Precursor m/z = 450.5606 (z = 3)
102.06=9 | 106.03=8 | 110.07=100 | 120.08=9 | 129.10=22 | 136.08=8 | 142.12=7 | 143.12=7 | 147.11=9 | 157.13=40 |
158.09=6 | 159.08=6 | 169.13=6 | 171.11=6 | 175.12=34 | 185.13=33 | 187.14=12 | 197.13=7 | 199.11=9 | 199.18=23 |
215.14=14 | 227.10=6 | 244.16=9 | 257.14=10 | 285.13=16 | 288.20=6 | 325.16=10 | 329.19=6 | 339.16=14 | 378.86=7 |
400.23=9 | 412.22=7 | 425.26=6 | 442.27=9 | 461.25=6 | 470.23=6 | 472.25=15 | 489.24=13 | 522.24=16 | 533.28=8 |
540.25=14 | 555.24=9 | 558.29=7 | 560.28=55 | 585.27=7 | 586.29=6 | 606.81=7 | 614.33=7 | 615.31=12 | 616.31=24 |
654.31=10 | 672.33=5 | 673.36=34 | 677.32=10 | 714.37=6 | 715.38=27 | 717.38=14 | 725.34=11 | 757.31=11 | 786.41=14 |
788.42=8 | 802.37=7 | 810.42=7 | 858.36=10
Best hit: HFGPTHIANAER
Estimated probability: 99%
PTMs: none; Intensity explained: 51%; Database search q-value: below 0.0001; Source protein: DedA-like membrane protein (RAM_45630, A0A9R0UE46); Protein's organism: Amycolatopsis mediterranei; Observed mass: 1348.660 Da
What each peak is:
mz,ion
102.06,imm. E
110.07,imm. H
120.08,imm. F
157.13,int(IA-CO)
158.09,y(1)-NH3
171.11,int(PT-CO)
175.12,y(1)
185.13,int(IA)
199.11,int(PT)
257.14,a(2)
285.13,b(2)
339.16,b(6)²⁺
489.24,y(4)
522.24,b(5)-H2O
533.28,y(10)²⁺
540.25,b(5)
560.28,y(5)
606.81,y(11)²⁺
673.36,y(6)
677.32,b(6)
810.42,y(7)

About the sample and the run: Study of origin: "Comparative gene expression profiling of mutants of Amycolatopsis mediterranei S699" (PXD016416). Organism of origin: Amycolatopsis mediterranei S699. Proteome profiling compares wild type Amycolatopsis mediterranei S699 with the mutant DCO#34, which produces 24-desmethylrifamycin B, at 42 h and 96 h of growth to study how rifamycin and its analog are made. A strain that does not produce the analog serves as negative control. Experimental condition: material: cells. Peptides were generated by digestion with trypsin. Mass spectrometer used: Q Exactive.